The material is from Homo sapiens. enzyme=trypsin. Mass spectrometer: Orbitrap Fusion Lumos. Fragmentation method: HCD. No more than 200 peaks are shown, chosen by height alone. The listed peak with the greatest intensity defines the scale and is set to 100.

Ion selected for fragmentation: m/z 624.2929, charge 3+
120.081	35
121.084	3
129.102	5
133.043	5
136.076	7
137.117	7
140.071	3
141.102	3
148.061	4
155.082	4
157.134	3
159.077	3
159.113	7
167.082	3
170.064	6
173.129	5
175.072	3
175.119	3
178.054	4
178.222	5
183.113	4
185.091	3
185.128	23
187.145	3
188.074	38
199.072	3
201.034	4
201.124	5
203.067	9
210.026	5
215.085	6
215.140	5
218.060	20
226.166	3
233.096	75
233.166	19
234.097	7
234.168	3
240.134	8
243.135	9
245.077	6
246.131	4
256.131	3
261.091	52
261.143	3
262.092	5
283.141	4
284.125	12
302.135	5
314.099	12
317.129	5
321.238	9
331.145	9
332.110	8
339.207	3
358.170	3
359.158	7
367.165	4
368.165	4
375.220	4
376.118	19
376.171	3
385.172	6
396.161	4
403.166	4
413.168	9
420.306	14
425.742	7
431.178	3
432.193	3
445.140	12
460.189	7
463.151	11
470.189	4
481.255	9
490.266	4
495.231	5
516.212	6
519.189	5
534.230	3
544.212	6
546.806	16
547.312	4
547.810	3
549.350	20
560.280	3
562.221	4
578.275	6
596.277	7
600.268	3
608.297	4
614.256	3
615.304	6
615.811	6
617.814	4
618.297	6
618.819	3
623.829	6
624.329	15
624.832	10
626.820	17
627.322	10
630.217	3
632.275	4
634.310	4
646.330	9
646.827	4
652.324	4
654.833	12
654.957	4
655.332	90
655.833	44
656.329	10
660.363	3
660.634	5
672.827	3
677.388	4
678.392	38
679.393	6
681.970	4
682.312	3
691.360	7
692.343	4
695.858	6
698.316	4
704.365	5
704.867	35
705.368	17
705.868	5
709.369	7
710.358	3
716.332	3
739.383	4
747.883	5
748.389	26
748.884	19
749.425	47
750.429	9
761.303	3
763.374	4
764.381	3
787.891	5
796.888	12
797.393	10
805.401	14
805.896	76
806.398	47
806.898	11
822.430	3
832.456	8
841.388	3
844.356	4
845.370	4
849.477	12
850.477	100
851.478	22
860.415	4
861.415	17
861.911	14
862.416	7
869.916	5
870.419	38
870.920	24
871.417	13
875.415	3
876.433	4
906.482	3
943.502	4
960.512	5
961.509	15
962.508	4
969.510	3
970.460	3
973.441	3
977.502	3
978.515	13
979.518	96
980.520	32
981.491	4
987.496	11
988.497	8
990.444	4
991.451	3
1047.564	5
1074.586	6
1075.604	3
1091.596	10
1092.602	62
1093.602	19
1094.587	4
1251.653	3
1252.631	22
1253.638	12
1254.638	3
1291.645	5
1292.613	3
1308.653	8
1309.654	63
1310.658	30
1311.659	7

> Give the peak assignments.
133.043  imm C(cam)
175.072  internal-DS-CO
185.128  y1
203.067  internal-DS
215.140  internal-LE-CO
218.060  internal-GC(cam)
233.096  a2
234.097  a2 iso1
243.135  internal-LE
245.077  internal-ED
261.091  b2
262.092  b2 iso1
284.125  internal-DSV-H2O
302.135  internal-DSV
314.099  internal-EDS-H2O
317.129  internal-VGC(cam)
321.238  y2
331.145  internal-GC(cam)L
332.110  internal-EDS
359.158  internal-DSVG
375.220  y6^2+
376.118  b3
403.166  internal-C(cam)LE
420.306  y3
425.742  y7^2+
431.178  internal-EDSV
445.140  b4-H2O
460.189  internal-GC(cam)LE
463.151  b4
481.255  y8-H2O^2+
490.266  y8^2+
544.212  b5-H2O
546.806  y9^2+
547.312  y9^2+ iso1
547.810  y9^2+ iso2
549.350  y4
562.221  b5
617.814  y10-H2O^2+
618.297  prec-H2O^3+
626.820  y10^2+
627.322  y10^2+ iso1
646.330  y11-H2O^2+
646.827  y11-H2O^2+ iso1
655.332  y11^2+
655.833  y11^2+ iso1
678.392  y5
679.393  y5 iso1
695.858  y12-H2O^2+
704.867  y12^2+
705.368  y12^2+ iso1
705.868  y12^2+ iso2
739.383  y13-H2O^2+
748.389  y13^2+
748.884  y13^2+ iso1
749.425  y6
750.429  y6 iso1
796.888  y14-H2O^2+
797.393  y14-H2O^2+ iso1
805.896  y14^2+
806.398  y14^2+ iso1
806.898  y14^2+ iso2
850.477  y7
851.478  y7 iso1
861.415  y15-H2O^2+
861.911  y15-H2O^2+ iso1
862.416  y15-H2O^2+ iso2
870.419  y15^2+
870.920  y15^2+ iso1
871.417  y15^2+ iso2
961.509  y8-H2O
962.508  y8-H2O iso1
979.518  y8
980.520  y8 iso1
1074.586  y9-H2O
1092.602  y9
1093.602  y9 iso1
1252.631  y10
1253.638  y10 iso1
1254.638  y10 iso2
1291.645  y11-H2O
1309.654  y11
1310.658  y11 iso1
1311.659  y11 iso2

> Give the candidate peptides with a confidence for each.
MEDSVGC(cam)LETAEEVK(+8)R(+10)
ID confidence: 99%

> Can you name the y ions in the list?
y1, y2, y3, y4, y5, y6, y7, y8, y9, y10, y11, y12, y13, y14 and y15.